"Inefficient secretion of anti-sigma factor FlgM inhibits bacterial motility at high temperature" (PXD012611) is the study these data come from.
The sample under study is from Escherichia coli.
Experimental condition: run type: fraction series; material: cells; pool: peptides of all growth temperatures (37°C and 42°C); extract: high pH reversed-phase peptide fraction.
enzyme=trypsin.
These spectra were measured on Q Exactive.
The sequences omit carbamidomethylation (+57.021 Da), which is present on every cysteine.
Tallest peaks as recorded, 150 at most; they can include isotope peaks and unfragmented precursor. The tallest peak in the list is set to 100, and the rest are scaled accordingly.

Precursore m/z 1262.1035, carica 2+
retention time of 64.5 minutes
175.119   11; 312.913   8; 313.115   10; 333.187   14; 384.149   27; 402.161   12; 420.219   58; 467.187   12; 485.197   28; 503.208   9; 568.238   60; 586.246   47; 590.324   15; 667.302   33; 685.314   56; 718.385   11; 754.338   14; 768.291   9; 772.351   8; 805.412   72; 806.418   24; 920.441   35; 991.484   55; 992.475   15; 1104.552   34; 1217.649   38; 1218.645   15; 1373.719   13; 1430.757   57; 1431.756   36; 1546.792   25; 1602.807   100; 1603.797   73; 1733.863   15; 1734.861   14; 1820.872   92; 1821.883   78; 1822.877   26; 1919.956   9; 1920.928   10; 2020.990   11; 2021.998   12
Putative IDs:
1. N[+0.9840]GGTATTVSMGN[+0.9840]GGVLLADSGAAVSGTR - near certain, 98%
Molecular formula: C101H171N31O42S; Intensity explained: 82%; Backbone bonds with an ion: 16 of 27; Organism: Escherichia coli; Measured neutral mass: 2522.192 Da; Order not fixed by the main ion series: N1-A5, S9-M10, G11-N12, G13-V15, G21-A22, A23-V24, G26-T27
Fragment assignments: 175.12 y1; 313.12 b4-H2O; 333.19 y3; 384.15 b5-H2O; 402.16 b5; 420.22 y4; 485.20 b6-H2O; 503.21 b6; 586.25 b7-H2O; 590.32 y6; 685.31 b8-H2O; 718.39 y8; 772.35 b9-H2O; 805.41 y9; 806.42 y9 isotope; 920.44 y10; 991.48 y11; 1104.55 y12; 1217.65 y13; 1218.65 y13 isotope; 1430.76 y16; 1431.76 y16 isotope; 1602.81 y18; 1603.80 y18 isotope; 1820.87 y20; 1821.88 y20 isotope; 1822.88 y20 2nd isotope; 1919.96 y21; 2020.99 y22; 2022.00 y22 isotope